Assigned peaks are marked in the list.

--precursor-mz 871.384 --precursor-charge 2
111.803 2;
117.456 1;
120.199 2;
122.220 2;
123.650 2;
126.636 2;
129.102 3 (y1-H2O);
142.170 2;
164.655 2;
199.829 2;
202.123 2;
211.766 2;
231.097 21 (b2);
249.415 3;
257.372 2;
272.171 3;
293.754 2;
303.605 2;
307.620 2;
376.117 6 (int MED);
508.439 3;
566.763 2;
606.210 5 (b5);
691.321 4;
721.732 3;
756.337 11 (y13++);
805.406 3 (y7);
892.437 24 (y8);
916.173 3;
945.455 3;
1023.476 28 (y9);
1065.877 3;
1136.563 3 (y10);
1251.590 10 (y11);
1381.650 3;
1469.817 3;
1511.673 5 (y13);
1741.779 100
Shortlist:
- TEMEDLMSSK[Carbamidomethyl]DDVGK, 15%
- TEMEDLMSSKDD[Carbamidomethyl]VGK, 10%
- TEMEDLMSSKD[Carbamidomethyl]DVGK, 10%
- something unlisted, 65%
The fragments leave the site open.

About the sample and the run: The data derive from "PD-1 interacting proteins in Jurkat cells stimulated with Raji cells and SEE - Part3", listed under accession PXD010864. Material from Homo sapiens was analysed. Sample conditions: strain: Jurkat T cells with Raji B cells; material: cell lysate; extract: Strep-Tactin affinity purification of PD-1 complexes. Digestion was done with trypsin. The peptides were measured on Orbitrap Fusion Lumos. The peak lists were processed by MaxQuant, which moves fragments of known charge to their 1+ m/z.